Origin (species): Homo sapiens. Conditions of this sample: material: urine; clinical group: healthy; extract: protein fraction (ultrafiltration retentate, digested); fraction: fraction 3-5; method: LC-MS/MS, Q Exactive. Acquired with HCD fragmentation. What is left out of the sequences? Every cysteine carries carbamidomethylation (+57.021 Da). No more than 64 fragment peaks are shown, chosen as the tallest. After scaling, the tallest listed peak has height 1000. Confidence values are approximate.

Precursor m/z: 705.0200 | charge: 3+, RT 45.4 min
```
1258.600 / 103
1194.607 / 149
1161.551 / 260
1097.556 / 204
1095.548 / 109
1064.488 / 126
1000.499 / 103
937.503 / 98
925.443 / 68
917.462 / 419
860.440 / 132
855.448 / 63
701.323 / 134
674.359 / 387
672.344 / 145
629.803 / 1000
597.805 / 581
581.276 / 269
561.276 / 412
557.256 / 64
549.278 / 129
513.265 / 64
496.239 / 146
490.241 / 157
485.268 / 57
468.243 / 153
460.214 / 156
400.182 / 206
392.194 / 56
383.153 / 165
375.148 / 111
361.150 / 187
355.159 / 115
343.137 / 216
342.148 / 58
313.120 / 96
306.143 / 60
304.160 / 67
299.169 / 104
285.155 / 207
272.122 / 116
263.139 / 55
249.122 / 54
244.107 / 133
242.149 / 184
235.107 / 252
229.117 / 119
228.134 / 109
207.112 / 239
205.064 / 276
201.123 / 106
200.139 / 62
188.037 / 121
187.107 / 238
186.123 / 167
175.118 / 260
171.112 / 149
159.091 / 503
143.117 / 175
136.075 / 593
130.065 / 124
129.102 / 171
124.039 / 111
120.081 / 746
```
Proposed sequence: LDNGLLQTPPM[Oxidation]GWLAWER - very high
Mods: oxidation on M11
Chemical formula: C96H145N25O27S
Theoretical neutral mass: 2112.0462 Da
Error: -3.8 ppm
Backbone bonds with an ion: 13 of 17
Species: Homo sapiens
Observed mass: 2112.038 Da
Residues the ladder does not order: L1-D2, N3-G4, L6-T8
Marked peaks:
```
1258.600 / 103 "y10"
1194.607 / 149 "y10-CH4SO"
1161.551 / 260 "y9"
1097.556 / 204 "y9-CH4SO"
1095.548 / 109 "?"
1064.488 / 126 "y8"
1000.499 / 103 "y8-CH4SO"
937.503 / 98 "?"
925.443 / 68 "?"
917.462 / 419 "y7"
860.440 / 132 "y6"
855.448 / 63 "b8"
701.323 / 134 "?"
674.359 / 387 "y5"
672.344 / 145 "?"
629.803 / 1000 "y10++"
597.805 / 581 "y10-CH4SO++"
581.276 / 269 "y9++"
561.276 / 412 "y4"
557.256 / 64 "?"
549.278 / 129 "y9-CH4SO++"
513.265 / 64 "b5"
496.239 / 146 "b5-NH3"
490.241 / 157 "y3"
485.268 / 57 "a5"
468.243 / 153 "?"
460.214 / 156 "?"
400.182 / 206 "b4"
392.194 / 56 "?"
383.153 / 165 "b4-NH3"
375.148 / 111 "?"
361.150 / 187 "?"
355.159 / 115 "?"
343.137 / 216 "?"
342.148 / 58 "internal PPM[Oxidation]"
313.120 / 96 "?"
306.143 / 60 "?"
304.160 / 67 "y2"
299.169 / 104 "?"
285.155 / 207 "internal NGL"
272.122 / 116 "?"
263.139 / 55 "?"
249.122 / 54 "?"
244.107 / 133 "internal GW"
242.149 / 184 "internal LQ"
235.107 / 252 "?"
229.117 / 119 "b2"
228.134 / 109 "?"
207.112 / 239 "?"
205.064 / 276 "internal M[Oxidation]G"
201.123 / 106 "a2"
200.139 / 62 "?"
188.037 / 121 "?"
187.107 / 238 "?"
186.123 / 167 "?"
175.118 / 260 "y1"
171.112 / 149 "internal GL"
159.091 / 503 "Imm-W"
143.117 / 175 "internal GL-CO"
136.075 / 593 "?"
130.065 / 124 "?"
129.102 / 171 "?"
124.039 / 111 "?"
120.081 / 746 "?"
```